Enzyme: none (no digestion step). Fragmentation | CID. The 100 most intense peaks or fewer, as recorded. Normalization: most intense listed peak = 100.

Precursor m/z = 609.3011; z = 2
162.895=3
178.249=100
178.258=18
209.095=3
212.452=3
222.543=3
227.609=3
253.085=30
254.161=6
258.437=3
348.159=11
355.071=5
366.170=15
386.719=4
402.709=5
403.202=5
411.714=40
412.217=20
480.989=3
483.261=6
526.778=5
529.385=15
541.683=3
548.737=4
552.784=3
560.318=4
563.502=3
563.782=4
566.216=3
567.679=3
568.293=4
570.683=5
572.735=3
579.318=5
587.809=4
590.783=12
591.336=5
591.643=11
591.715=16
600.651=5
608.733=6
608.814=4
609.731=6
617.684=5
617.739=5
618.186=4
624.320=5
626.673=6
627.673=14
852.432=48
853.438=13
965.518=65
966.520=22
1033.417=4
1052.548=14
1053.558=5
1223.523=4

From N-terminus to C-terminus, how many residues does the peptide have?
The peptide has 11 residues.

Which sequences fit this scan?
RPQGGQDILSM(ox)
Est. probability: 99%

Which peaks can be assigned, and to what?
y(2) at 253.09; b(2) at 254.16; y(3)-H2O at 348.16; y(3) at 366.17; b(9)++ at 483.26; b(10)++ at 526.78; b(6) at 624.32; b(8) at 852.43; b(8) 13C at 853.44; b(9) at 965.52; b(9) 13C at 966.52; b(10) at 1052.55; b(10) 13C at 1053.56

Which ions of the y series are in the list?
y2 and y3.

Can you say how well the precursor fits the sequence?
Against the calculated m/z of 609.3008, the error is +0.5 ppm.

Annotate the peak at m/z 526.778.
Peak m/z 526.778 -> b(10)++: the first 10 residues (RPQGGQDILS), charge 2+.